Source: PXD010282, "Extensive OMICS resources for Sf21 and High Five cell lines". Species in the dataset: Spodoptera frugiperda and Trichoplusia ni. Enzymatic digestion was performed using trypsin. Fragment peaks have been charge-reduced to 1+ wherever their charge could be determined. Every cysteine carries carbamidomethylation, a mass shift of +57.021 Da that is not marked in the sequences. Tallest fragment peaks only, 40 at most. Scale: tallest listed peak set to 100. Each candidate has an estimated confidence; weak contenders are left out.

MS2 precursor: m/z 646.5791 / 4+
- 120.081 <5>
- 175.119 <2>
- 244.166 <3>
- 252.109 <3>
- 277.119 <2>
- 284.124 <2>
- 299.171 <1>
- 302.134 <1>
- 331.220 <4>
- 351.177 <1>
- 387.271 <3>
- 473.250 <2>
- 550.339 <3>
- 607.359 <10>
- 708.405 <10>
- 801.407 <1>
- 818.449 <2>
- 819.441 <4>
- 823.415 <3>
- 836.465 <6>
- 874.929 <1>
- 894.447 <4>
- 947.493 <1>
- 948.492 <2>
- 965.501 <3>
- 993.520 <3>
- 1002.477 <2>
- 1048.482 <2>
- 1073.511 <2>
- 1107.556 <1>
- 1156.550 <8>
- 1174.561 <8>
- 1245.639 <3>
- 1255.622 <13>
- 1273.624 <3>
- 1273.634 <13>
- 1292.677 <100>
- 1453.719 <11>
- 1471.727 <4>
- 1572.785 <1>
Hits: {"HNVAVTQDHATVPTFEQTGYVLR": "confident"}
Modifications: none
Monoisotopic mass: 2582.2877 Da
Precursor mass error: -0.2 ppm
Explained intensity: 82%
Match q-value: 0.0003
Source protein: Nodal modulator 3 (LOC113501382, A0A7E5WC73)
Residues: 556-578
Protein's organism: Trichoplusia ni
Order taken from the database: H1-N2, A4-H9, P13-T14, V21-L22
Annotated peaks: {"1292.677": "y11-18", "1255.622": "b12-18", "1453.719": "b14-18", "708.405": "y6", "607.359": "y5", "1174.561": "b11", "1156.550": "b11-18", "836.465": "y7", "120.081": "imm F", "1471.727": "b14", "819.441": "y7-17", "1273.624": "b12", "965.501": "y8", "550.339": "y4", "387.271": "y3", "1245.639": "a12", "252.109": "b2", "818.449": "y7-18", "175.119": "y1", "277.119": "internal FE", "1073.511": "b10", "1002.477": "b9", "947.493": "y8-18", "351.177": "b3"}